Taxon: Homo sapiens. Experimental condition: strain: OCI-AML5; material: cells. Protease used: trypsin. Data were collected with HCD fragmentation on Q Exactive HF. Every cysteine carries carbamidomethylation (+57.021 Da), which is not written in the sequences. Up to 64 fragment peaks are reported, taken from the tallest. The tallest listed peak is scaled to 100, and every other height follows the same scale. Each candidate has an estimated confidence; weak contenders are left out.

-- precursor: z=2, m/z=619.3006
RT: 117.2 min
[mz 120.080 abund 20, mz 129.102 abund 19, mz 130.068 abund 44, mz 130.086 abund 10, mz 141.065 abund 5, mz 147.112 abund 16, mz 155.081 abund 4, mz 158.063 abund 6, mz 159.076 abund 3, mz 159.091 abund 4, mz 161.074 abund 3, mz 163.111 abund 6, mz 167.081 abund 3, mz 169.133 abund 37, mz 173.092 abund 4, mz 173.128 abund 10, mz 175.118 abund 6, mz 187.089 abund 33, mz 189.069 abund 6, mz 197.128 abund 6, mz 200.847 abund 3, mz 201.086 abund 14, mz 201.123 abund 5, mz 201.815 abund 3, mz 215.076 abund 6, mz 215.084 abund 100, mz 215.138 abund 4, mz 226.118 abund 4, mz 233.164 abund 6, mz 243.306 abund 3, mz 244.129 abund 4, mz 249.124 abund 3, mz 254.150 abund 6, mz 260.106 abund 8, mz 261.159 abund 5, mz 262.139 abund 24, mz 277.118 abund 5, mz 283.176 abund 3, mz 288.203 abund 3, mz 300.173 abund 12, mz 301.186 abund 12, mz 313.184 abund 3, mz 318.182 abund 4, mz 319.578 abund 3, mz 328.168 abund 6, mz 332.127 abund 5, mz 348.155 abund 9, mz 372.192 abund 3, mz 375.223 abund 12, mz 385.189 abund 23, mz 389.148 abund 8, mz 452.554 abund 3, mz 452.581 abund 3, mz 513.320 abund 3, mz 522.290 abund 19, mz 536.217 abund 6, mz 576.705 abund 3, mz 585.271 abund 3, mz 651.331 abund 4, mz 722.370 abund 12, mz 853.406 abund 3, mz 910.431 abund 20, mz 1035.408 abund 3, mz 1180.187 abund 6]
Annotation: 147.11 -> y1 +K, 262.14 -> y2 +D, 375.22 -> y3 +L, 522.29 -> y4 +F, 651.33 -> y5 +E, 722.37 -> y6 +A, 853.41 -> y7 +M, 910.43 -> y8 +G, 158.06 -> b1 +(+26)-M, 215.08 -> b2 +G, 328.17 -> b3 +I, 385.19 -> b4 +G, 129.10 -> y1-H2O, 130.09 -> y1-NH3, 244.13 -> y2-H2O, 130.07 -> a1, 187.09 -> a2, 300.17 -> a3, 161.07 -> internal GM-CO, 173.09 -> internal AE-CO, 189.07 -> internal GM, 201.09 -> internal AE, 233.16 -> internal FL-CO, 249.12 -> internal EF-CO, 260.11 -> internal GMA, 261.16 -> internal FL, 277.12 -> internal EF, 332.13 -> internal MAE, 348.16 -> internal AEF, 389.15 -> internal GMAE, 120.08 -> imm F
Possible peptides:
1. (+26)-MGIGMAEFLDK | 90%
Modifications: an acetaldehyde adduct on the N-terminus | Monoisotopic mass: 1236.5883 Da | Explained intensity: 72% | Backbone bonds with an ion: 10 of 10 | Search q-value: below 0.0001 | From protein: Squalene synthase (FDFT1, P37268)